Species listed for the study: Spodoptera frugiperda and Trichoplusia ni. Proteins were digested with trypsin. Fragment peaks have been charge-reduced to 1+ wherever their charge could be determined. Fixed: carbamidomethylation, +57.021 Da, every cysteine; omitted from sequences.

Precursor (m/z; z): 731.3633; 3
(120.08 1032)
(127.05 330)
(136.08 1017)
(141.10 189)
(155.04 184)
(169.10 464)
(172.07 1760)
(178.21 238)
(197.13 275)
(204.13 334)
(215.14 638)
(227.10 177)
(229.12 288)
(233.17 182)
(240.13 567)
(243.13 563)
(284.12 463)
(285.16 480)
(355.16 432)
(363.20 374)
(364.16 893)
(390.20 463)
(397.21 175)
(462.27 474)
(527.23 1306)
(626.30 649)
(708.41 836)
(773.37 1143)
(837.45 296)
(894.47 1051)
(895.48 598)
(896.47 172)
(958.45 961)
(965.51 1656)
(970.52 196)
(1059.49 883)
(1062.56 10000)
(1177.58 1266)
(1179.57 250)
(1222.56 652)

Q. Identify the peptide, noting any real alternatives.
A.
1. ELFIAPEGLYTGQFVYCGK: 99%

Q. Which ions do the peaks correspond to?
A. imm. F at 120.08, imm. Y at 136.08, y2 at 204.13, a2 at 215.14, b2 at 243.13, internal PEG at 284.12, internal APEG at 355.16, y3 at 364.16, b3 at 390.20, internal PEGL at 397.21, y4 at 527.23, y5 at 626.30, y6 at 773.37, y8 at 958.45, b9 at 970.52, y9 at 1059.49, y10 at 1222.56

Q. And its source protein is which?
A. Large ribosomal subunit protein uL2 (RpL8, Q95V39, Spodoptera frugiperda), residues 74 to 92.